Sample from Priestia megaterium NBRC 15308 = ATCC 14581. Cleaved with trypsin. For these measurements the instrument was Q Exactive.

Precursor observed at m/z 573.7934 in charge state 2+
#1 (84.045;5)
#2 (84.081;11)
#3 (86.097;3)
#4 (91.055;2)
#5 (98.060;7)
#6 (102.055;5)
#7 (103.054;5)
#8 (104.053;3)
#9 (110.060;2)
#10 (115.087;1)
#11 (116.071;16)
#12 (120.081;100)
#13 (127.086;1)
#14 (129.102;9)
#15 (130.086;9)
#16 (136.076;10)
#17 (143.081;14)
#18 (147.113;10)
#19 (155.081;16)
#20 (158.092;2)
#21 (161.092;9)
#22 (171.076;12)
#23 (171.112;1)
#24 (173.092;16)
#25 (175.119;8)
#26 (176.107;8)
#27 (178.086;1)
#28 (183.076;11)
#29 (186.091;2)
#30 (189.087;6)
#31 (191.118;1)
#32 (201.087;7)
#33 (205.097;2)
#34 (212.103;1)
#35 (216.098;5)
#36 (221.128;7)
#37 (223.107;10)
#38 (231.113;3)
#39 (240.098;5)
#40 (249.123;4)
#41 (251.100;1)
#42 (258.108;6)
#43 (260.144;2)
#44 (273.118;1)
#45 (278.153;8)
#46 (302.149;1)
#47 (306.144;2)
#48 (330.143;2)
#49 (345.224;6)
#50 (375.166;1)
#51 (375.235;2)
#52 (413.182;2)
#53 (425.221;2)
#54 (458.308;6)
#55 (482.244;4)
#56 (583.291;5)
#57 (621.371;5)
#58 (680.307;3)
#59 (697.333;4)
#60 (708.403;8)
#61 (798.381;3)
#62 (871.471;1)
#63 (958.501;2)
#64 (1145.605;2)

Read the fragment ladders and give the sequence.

Precursor m/z 573.7934 at 2+ works out to 1145.572 Da neutral mass.

y fragments, read from the C-terminus, starting with one water and one proton (19.018):
y1 175.119: +156.101 = R
y3 345.224: +170.105 = a gap that fits A + V, or G + L/I (order open)
y4 458.308: +113.084 = L/I
y5 621.371: +163.063 = Y
y6 708.403: +87.032 = S
y7 871.471: +163.068 = Y
y8 958.501: +87.030 = S
From the final y ion to the full peptide (MH+): 188.08 = a gap that fits G + M, or S + T (order open)

From these steps alone: (188.08 Da)SYSYL(170.105 Da)R. L is written for L/I.

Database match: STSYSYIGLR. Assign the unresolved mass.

The gap of 188.08 is ST, calculated 188.080.
The gap of 170.105 is GL, calculated 170.106.
The whole peptide comes to 1145.572 Da, against 1145.572 measured.

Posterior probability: 99%
Fragment matches: 171.076 (b2-H2O) | 136.076 (imm Y) | 161.092 (a2) | 175.119 (y1) | 708.403 (y6) | 345.224 (y3) | 189.087 (b2) | 458.308 (y4) | 258.108 (b3-H2O) | 621.371 (y5) | 86.097 (imm L/I) | 158.092 (y1-NH3) | 958.501 (y8) | 871.471 (y7)
Likely co-fragmented peptide: EAFTNTGFMK (2+), giving 147.113 (y1) | 201.087 (b2) | 278.153 (y2) | 425.221 (y3) | 482.244 (y4) | 583.291 (y5) | 697.333 (y6) | 798.381 (y7)